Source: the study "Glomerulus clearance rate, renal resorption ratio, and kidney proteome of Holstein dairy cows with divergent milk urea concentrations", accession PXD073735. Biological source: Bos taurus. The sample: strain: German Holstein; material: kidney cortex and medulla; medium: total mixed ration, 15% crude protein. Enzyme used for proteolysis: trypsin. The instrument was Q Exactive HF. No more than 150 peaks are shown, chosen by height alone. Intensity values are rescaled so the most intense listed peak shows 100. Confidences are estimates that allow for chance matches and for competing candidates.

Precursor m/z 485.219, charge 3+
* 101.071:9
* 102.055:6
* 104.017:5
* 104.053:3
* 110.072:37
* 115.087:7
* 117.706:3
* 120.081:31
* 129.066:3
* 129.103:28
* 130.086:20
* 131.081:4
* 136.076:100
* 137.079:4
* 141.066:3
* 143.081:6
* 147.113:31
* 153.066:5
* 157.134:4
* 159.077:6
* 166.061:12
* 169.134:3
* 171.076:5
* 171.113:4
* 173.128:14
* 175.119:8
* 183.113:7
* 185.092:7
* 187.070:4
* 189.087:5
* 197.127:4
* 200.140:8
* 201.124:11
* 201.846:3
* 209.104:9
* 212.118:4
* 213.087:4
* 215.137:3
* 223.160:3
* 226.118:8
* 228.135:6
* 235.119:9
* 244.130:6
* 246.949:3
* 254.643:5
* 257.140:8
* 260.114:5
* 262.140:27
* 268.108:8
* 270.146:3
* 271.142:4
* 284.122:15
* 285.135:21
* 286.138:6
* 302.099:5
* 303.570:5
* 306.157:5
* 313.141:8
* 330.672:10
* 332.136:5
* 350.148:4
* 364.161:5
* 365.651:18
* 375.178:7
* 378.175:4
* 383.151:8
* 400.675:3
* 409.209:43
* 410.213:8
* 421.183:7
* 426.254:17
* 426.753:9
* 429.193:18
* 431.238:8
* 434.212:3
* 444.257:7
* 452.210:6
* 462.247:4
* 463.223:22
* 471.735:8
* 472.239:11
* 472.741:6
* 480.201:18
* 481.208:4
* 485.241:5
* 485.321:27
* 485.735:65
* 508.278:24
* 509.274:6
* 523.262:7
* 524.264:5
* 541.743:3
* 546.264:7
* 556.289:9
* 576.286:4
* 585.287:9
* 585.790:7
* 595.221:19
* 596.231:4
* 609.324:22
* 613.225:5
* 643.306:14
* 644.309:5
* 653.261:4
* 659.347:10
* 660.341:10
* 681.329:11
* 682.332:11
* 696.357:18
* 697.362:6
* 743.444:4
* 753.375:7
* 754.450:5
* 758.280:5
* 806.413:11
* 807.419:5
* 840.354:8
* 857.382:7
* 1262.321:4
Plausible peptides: {"DPHAC[+71.0371]YSTVFDK": 0.99}
Modified residues: propionamide on C5
Chemical formula: C64H92N16O21S
Share of listed intensity explained: 38%
Bonds covered: 9 of 11
Organism: Bos taurus
Observed mass: 1452.635 Da
Cleavage: one end was not made by the enzyme
Annotated peaks:
mz,ion
136.08,imm(Y)
409.21,y(3)
110.07,imm(H)
120.08,imm(F)
147.11,y(1)
129.10,y(1)-H2O
262.14,y(2)
508.28,y(4)
609.32,y(5)
130.09,y(1)-NH3
696.36,y(6)
480.20,internal-PHAC[+71.0371]
410.21,y(3) isotope
383.15,internal-HAC[+71.0371]
421.18,b(4)
185.09,a(2)
244.13,y(2)-H2O
697.36,y(6) isotope
306.16,internal-PHA
254.64,y(4)++
332.14,b(3)-H2O
213.09,b(2)
137.08,imm(Y) isotope
481.21,internal-PHAC[+71.0371] isotope
350.15,b(3)